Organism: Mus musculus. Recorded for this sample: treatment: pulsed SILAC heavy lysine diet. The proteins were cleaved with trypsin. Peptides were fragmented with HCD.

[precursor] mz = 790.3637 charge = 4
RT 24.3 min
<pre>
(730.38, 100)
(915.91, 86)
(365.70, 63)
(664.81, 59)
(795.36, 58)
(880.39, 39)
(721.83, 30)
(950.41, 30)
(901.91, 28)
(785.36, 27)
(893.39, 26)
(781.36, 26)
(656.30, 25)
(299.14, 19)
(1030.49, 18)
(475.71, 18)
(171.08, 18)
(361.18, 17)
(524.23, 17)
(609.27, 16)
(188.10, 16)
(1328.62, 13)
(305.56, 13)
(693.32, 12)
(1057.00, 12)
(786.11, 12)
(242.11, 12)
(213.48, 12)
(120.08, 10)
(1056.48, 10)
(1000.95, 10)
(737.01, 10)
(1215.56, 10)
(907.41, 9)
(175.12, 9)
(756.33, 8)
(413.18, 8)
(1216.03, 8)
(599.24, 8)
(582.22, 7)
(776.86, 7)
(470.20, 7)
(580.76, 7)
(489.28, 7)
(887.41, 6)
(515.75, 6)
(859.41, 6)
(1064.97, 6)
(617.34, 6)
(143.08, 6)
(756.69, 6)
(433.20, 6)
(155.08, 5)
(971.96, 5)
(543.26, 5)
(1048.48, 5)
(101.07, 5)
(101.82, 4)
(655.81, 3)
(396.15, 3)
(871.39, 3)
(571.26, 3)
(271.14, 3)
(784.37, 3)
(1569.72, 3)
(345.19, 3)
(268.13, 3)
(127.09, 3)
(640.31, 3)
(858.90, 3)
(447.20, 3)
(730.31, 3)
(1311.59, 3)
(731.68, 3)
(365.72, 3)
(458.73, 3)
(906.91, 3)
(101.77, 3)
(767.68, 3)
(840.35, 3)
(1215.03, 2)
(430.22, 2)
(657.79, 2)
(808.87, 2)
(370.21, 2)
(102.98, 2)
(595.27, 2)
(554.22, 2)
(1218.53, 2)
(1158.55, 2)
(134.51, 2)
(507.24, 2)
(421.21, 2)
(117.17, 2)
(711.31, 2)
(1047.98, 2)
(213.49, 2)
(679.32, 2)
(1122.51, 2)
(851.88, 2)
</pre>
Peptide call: GGP[Oxidation]GERGEHGPP[Oxidation]GPAGFP[Oxidation]GAP[Oxidation]GQNGEP[Oxidation]GAKGER
Certainty: likely
Lower-ranked matches: none
Precursor neutral mass: 3157.426 Da
Ions assigned: {"101.07": "Q immonium", "120.08": "F immonium", "127.09": "GP-CO internal", "143.08": "GP[Oxidation]-CO internal", "155.08": "GP internal", "171.08": "GP[Oxidation] internal", "175.12": "y1", "242.11": "P[Oxidation]GA internal", "268.13": "GPP[Oxidation] internal", "299.14": "P[Oxidation]GQ internal", "361.18": "y3", "365.70": "y7^2", "370.21": "P[Oxidation]GAK internal", "396.15": "b5-H2O", "413.18": "P[Oxidation]GQN internal", "421.21": "y8-H2O^2", "430.22": "y8^2", "447.20": "b9^2", "458.73": "y9^2", "470.20": "P[Oxidation]GQNG internal", "475.71": "b10^2", "489.28": "y4", "507.24": "y10-NH3^2", "515.75": "y10^2", "524.23": "b11^2", "543.26": "P[Oxidation]GPAGF internal", "580.76": "b12^2", "599.24": "P[Oxidation]GQNGE internal", "609.27": "b13^2", "617.34": "y6", "655.81": "y13-H2O^2", "656.30": "y13-NH3^2", "657.79": "b14^2", "664.81": "y13^2", "693.32": "b15^2", "721.83": "b16^2", "730.38": "y7", "737.01": "y23^3", "756.33": "b8", "776.86": "y16-NH3^2", "785.36": "y16^2", "786.11": "parent-NH3^4", "795.36": "b17^2", "851.88": "b18^2", "858.90": "y17^2", "871.39": "b19-H2O^2", "880.39": "b19^2", "887.41": "y18^2", "893.39": "b9", "906.91": "b20-H2O^2", "907.41": "b20-NH3^2", "915.91": "b20^2", "950.41": "b10", "1000.95": "b22^2", "1030.49": "y10", "1047.98": "y22-NH3^2", "1056.48": "y22^2", "1064.97": "b23^2", "1158.55": "y11", "1215.03": "b26^2", "1311.59": "y13-NH3", "1328.62": "y13", "1569.72": "y16"}